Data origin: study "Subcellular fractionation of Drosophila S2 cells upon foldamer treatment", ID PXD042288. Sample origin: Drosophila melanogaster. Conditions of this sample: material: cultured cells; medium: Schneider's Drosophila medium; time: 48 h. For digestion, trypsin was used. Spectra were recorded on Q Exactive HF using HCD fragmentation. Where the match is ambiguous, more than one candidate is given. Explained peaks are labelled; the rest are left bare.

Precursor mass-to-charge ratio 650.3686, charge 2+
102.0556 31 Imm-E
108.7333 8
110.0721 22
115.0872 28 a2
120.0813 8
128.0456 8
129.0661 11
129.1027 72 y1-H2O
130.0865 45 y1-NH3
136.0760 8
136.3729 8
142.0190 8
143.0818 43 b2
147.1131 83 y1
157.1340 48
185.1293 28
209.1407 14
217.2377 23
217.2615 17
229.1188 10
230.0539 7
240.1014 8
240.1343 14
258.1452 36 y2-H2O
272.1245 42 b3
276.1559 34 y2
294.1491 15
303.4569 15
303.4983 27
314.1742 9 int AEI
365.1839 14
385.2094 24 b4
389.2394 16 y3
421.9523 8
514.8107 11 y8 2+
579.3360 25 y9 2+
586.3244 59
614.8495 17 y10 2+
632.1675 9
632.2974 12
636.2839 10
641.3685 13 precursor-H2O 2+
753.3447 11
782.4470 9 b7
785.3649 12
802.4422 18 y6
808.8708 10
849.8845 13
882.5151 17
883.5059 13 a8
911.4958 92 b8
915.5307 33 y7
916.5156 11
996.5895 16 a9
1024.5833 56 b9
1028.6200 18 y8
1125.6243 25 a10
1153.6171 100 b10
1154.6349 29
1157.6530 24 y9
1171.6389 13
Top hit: AAEIIRQELEK
ID confidence: secure
Other candidates: n/a
Formula: C56H98N16O19
Precursor mass error: +2.5 ppm
Backbone bonds with an ion: 9 of 10
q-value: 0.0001
Residues whose order the peaks leave open: R6-Q7